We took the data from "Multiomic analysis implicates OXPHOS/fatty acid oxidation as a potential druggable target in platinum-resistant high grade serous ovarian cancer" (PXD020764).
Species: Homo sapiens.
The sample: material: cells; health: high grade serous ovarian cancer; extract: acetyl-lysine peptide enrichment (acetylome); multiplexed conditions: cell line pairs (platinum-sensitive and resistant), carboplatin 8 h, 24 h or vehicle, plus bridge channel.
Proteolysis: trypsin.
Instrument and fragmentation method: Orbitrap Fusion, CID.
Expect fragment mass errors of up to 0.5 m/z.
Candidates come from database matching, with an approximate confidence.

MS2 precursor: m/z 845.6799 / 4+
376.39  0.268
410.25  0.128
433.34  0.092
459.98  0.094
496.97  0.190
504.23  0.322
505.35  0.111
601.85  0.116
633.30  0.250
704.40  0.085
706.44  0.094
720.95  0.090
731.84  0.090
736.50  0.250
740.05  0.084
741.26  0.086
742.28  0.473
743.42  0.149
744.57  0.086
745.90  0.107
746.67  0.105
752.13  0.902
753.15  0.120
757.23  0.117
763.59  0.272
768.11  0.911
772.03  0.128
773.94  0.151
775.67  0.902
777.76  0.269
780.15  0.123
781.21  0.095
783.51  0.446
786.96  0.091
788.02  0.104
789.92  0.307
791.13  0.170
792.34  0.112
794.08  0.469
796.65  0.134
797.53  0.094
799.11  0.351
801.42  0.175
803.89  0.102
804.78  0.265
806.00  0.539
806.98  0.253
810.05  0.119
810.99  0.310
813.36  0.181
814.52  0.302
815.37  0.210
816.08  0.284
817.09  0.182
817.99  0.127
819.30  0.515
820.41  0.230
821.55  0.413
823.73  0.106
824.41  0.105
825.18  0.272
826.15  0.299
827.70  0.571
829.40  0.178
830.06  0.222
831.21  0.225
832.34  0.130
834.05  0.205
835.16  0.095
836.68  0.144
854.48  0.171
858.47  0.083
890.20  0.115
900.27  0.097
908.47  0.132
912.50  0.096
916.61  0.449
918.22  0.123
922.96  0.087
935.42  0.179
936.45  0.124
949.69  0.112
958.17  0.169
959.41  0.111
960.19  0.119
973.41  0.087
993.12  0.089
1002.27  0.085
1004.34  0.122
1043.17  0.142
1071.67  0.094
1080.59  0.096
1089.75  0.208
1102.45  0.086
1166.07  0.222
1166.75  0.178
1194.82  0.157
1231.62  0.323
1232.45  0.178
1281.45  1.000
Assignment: (tmt)-SYILTQGPLPNTC(cam)GHFWEMVWEQK(tmt)
Estimated probability: 99%
Chemical formula: C150[13C]8H233N35[15N]2O41S2
Calculated monoisotopic mass: 3378.6935 Da
Share of listed intensity explained: 19%
Bond coverage: 9 of 23
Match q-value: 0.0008
Protein match: Tyrosine-protein phosphatase non-receptor type 1 (PTPN1, P18031)
Location: 80-103
Fragment ions:
mz,ion
376.39,y1
504.23,y2
505.35,y2 iso1
633.30,y3
706.44,b4
819.30,y4
820.41,y4 iso1
935.42,b6
936.45,b6 iso1
1089.75,y15(2+) or b8
1166.07,b18(2+)
1194.82,y17(2+)
1231.62,b19(2+)
1281.45,b20(2+)